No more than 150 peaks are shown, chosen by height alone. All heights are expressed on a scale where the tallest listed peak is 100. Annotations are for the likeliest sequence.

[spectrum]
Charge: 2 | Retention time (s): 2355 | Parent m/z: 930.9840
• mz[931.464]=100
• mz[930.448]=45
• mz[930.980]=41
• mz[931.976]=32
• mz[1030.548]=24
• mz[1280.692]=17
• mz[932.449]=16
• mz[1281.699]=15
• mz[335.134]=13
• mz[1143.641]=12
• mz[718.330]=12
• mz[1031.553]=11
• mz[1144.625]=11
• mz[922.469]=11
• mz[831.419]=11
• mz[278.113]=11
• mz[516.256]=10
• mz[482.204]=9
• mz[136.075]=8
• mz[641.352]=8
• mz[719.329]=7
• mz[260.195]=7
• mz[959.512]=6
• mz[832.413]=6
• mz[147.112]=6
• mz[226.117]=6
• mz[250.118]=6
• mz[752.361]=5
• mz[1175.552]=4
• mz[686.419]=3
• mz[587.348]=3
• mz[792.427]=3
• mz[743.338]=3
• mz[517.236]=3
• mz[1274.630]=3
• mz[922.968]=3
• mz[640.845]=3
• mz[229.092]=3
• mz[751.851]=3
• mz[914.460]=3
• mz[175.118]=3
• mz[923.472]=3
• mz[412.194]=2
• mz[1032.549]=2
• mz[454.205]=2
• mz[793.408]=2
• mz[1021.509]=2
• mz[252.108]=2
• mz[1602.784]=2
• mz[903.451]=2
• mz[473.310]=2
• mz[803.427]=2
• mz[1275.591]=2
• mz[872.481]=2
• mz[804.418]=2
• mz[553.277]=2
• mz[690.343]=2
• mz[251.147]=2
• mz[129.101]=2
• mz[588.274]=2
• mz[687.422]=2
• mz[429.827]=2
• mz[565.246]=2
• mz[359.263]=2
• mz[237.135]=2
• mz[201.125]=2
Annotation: 147.112: y(1), 260.195: y(2), 359.263: y(3), 473.310: y(4), 587.348: y(5), 686.419: y(6), 872.481: y(8), 959.512: y(9), 1030.548: y(10), 1143.641: y(11), 1280.692: y(12), 640.845: y(12)^2, 792.427: y(15)^2, 278.113: b(2), 335.134: b(3), 482.204: b(4), 718.330: b(6), 831.419: b(7), 1175.552: b(11), 588.274: b(11)^2, 1274.630: b(12), 751.851: b(14)^2, 129.101: y(1)-H2O, 743.338: b(14)-NH3^2, 250.118: a(2), 454.205: a(4), 922.469: prec-NH3^2, 930.980: prec^2, 229.092: int(NN), 237.135: int(VH), 251.147: int(HI), 136.075: Imm-Y, 687.422: y(6) iso1, 719.329: b(6) iso1, 922.968: prec-NH3^2 iso1, 923.472: prec-NH3^2 iso2, 1031.553: y(10) iso1, 1032.549: y(10) iso2, 1281.699: y(12) iso1
Peptide: NYGFVHIASADVNNVIK, confident, 99%
Monoisotopic mass: 1859.9530 Da | Share of listed intensity explained: 50% | Bond coverage: 14 of 16 | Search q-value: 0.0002 | Neutral mass: 1859.953 Da

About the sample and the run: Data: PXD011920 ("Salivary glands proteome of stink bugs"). Comparative proteomics of salivary glands from two phytophagous stink bugs, the invasive brown marmorated stink bug and the native southern green stink bug, to characterise salivary proteins potentially involved in plant-insect interactions. Salivary glands were dissected from mature females of each species and analysed by LC-MS/MS. Sample conditions: material: salivary glands (mature females); extract: soluble protein, trypsin digest. Proteolytic enzyme: trypsin. Spectra from Q Exactive Plus.